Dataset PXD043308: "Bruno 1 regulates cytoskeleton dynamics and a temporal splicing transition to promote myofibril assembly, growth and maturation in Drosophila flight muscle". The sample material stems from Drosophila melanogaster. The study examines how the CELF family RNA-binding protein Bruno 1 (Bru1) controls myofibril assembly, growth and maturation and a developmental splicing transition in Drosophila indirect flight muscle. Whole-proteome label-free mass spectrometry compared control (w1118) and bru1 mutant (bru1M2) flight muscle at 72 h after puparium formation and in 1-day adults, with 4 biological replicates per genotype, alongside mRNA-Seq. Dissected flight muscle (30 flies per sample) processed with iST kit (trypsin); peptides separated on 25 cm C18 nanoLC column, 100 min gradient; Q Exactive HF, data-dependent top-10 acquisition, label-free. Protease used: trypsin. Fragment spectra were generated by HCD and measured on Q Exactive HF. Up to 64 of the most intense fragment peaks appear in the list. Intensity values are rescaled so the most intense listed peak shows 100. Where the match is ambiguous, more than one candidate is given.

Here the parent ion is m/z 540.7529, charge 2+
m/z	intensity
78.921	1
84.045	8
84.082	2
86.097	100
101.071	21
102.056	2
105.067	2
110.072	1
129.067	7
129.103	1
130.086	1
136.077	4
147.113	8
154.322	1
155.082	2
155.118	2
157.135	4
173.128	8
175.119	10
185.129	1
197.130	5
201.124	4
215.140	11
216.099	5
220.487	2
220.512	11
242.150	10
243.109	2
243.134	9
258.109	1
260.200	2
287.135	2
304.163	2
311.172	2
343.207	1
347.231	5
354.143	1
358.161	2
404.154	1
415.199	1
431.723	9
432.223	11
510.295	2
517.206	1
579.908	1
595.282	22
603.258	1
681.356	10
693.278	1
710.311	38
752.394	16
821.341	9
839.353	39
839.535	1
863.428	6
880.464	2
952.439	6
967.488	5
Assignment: QLESMESEK (leaning, 80%)
Precursor neutral mass: 1079.491 Da
Assignments: 84.045 immonium E-H2O; 84.082 immonium K-NH3; 86.097 immonium L/I; 101.071 a1; 102.056 immonium E; 129.103 y1-H2O; 130.086 y1-NH3; 147.113 y1; 242.150 b2; 693.278 y6-NH3; 710.311 y6; 821.341 y7-H2O; 839.353 y7; 952.439 y8
Likely interfering peptide: LSQAGNYSIK, charge 2, m/z 540.79; its peaks: 201.124 b2; 260.200 y2; 347.231 y3; 510.295 y4; 880.464 y8; 967.488 y9